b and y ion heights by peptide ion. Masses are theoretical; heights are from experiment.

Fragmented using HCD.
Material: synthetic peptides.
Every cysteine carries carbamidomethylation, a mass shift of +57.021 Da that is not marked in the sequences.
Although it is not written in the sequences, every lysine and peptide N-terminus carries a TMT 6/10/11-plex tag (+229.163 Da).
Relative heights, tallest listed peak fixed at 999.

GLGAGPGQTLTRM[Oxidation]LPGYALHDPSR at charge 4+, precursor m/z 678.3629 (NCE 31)
175.119 102 y1+
306.148 487 y5++
359.204 999 y3+
362.690 154 y6++
398.209 102 y7++
400.276 26 b2+
457.297 51 b3+
474.231 307 y4+
479.741 51 y8++
528.334 154 b4+
556.778 128 y10++
585.356 435 b5+
611.290 640 y5+
615.321 26 y16+++
658.007 51 y17+++
669.888 77 b12++
709.365 51 y19+++
724.374 230 y6+
739.430 102 b7+
743.406 128 b13++
746.407 77 b20+++
784.749 307 b21+++
795.411 154 y7+
799.948 410 b14++
815.412 51 y14++
848.474 51 b15++
867.489 51 b8+
871.954 77 y15++
876.985 307 b16++
922.478 102 y16++
958.517 256 b17++
968.536 26 b9+
986.507 51 y17++
994.035 410 b18++
1015.018 51 y18++
1015.496 128 y9+
1050.577 282 b19++
1112.548 102 y10+

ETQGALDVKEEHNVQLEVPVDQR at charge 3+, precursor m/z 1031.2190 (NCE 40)
175.119 180 y1+
303.178 999 y2+
359.213 170 b1+
418.204 20 y3+
460.260 90 b2+
588.319 80 b3+
614.326 190 y5+
645.341 70 b4+
700.911 30 b9++
713.394 130 y6+
716.378 90 b5+
717.378 50 y12++
765.432 60 b10++
829.462 40 b6+
829.954 70 b11++
842.437 50 y7+
898.483 50 b12++
944.489 270 b7+
955.521 190 y8+
1005.039 50 b14++
1043.557 50 b8+
1069.068 70 b15++
1074.584 20 y16++
1083.579 60 y9+
1125.610 30 b16++
1182.648 70 y10+
1190.131 20 b17++
1296.691 60 y11+
1433.750 40 y12+

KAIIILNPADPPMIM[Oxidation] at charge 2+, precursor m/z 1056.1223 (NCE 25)
279.137 30 y2+
507.231 60 y4+
587.428 20 b1+
604.283 999 y5+
612.926 70 b7++
696.971 20 b9++
719.310 70 y6+
754.484 410 b10++
771.549 20 b3+
803.011 50 b11++
851.537 10 b12++
884.633 30 b4+
887.400 90 y8+
917.057 60 b13++
973.599 60 b14++
997.717 40 b5+
1001.443 10 y9+
1110.802 60 b6+
1224.844 120 b7+
1392.934 40 b9+
1507.961 250 b10+

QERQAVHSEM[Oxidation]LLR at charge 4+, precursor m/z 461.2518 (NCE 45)
175.119 818 y1+
288.203 250 y2+
322.190 522 b3++
358.229 204 b1+
360.203 68 b7+++
386.219 659 b4++
389.214 68 b8+++
401.287 227 y3+
421.738 999 b5++
471.272 772 b6++
487.271 204 b2+
539.801 136 b7++
548.323 45 y4+
583.317 23 b8++
643.372 91 b3+
647.839 23 b9++
764.397 23 y6+
771.431 68 b4+
842.468 182 b5+
941.537 91 b6+

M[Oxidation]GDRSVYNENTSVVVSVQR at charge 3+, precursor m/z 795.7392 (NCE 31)
175.119 999 y1+
489.278 333 y4+
588.346 666 y5+
649.306 333 b9++
687.415 999 y6+
706.327 333 b10++
756.851 333 b11++
800.367 333 b12++
849.901 666 b13++
873.515 999 y8+
899.436 666 b14++
918.982 666 y16++
974.563 333 y9+
1005.006 666 y18++
1088.606 666 y10+

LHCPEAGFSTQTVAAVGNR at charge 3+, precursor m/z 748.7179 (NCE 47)
175.119 370 y1+
240.660 130 b2++
289.162 30 y2+
320.676 480 b3++
343.254 899 b1+
346.183 150 y3+
369.202 40 b4++
433.723 340 b5++
445.252 120 y4+
469.242 140 b6++
480.313 999 b2+
497.753 150 b7++
516.289 180 y5+
571.287 20 b8++
587.326 300 y6+
640.344 599 b3+
686.394 140 y7+
737.397 10 b4+
787.442 130 y8+
866.439 80 b5+
915.501 40 y9+
937.476 30 b6+
994.498 70 b7+
1016.548 20 y10+
1103.580 30 y11+

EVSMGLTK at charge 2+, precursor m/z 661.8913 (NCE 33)
359.213 999 b1+
376.276 428 y1+
458.281 571 b2+
477.323 428 y2+
545.313 285 b3+
647.429 428 y4+
676.354 285 b4+
733.375 143 b5+
778.469 143 y5+
846.459 143 b6+
865.501 428 y6+
964.570 285 y7+

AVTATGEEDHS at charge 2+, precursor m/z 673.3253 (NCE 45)
243.109 460 y2+
301.207 999 b1+
358.136 110 y3+
400.276 769 b2+
487.178 30 y4+
501.323 749 b3+
572.361 519 b4+
616.221 10 y5+
673.242 20 y6+
673.408 260 b5+
730.430 250 b6+
774.290 20 y7+
859.472 230 b7+
988.515 70 b8+
1103.542 130 b9+